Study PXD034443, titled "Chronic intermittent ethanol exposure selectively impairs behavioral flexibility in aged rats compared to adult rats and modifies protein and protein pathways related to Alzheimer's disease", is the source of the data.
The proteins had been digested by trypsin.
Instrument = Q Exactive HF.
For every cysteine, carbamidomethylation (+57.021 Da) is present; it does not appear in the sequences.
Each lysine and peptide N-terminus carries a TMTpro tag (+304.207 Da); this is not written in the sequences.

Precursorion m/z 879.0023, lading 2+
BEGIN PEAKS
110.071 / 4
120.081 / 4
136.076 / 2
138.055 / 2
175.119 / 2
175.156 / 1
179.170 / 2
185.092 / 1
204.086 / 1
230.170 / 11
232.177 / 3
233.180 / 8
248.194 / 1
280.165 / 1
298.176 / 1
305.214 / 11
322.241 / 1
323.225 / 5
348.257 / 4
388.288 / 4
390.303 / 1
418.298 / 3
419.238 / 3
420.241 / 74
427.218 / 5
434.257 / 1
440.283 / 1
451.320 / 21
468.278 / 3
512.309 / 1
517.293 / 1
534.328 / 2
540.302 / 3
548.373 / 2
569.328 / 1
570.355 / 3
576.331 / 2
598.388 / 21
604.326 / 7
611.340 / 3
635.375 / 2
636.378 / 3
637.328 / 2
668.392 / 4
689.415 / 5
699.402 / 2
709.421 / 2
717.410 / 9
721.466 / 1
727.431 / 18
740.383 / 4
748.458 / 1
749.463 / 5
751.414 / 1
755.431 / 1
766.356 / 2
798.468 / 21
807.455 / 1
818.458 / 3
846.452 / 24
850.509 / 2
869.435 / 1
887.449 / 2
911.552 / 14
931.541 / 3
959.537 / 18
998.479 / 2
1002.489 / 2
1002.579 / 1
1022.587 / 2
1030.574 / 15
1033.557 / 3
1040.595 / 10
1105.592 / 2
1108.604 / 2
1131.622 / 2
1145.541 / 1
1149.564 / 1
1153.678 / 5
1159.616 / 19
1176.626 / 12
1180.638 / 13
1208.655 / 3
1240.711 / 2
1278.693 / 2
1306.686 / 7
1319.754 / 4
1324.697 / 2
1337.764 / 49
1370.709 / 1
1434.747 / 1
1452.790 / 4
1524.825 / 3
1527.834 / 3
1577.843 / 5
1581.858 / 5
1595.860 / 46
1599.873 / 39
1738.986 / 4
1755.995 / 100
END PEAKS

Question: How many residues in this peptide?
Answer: 10 amino acid residues.

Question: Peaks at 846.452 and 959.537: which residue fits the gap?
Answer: gap=113.085; residue=leucine or isoleucine (L/I); residue mass=113.084

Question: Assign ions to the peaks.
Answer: y1 451.320; y2 598.388; y3 727.431; y4 798.468; y5 911.552; y6 1040.595; y7 1153.678; y8 1240.711; y9 1337.764; b1 420.241; b2 517.293; b3 604.326; b4 717.410; b5 846.452; b6 959.537; b7 1030.574; b8 1159.616; b9 1306.686; y3-18 709.421; y6-18 1022.587; y9-18 1319.754; b4-18 699.402; a3 576.331; a4 689.415; a5 818.458; a6 931.541; a7 1002.579; a8 1131.622; a9 1278.693; internal PS 185.092; internal PSL-18 280.165; internal PSL 298.176; internal PSLE 427.218; internal PSLEL 540.302; internal PSLELA 611.340; imm. F 120.081; whole tag 305.214

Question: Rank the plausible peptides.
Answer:
  DPSLELAEFK (99%)

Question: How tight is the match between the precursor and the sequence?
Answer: Since the calculated m/z is 879.0025, the error works out to -0.2 ppm.

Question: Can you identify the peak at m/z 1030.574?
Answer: mz=1030.574; ion=b7; description=the first 7 residues (DPSLELA), charge 1+

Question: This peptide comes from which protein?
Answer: Vacuolar protein sorting 13 homolog A (Vps13a, A0A8I5ZVN0), residues 1416 to 1425 (other genes whose proteins hold it: 1).

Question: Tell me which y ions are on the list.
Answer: y1, y2, y3, y4, y5, y6, y7, y8 and y9.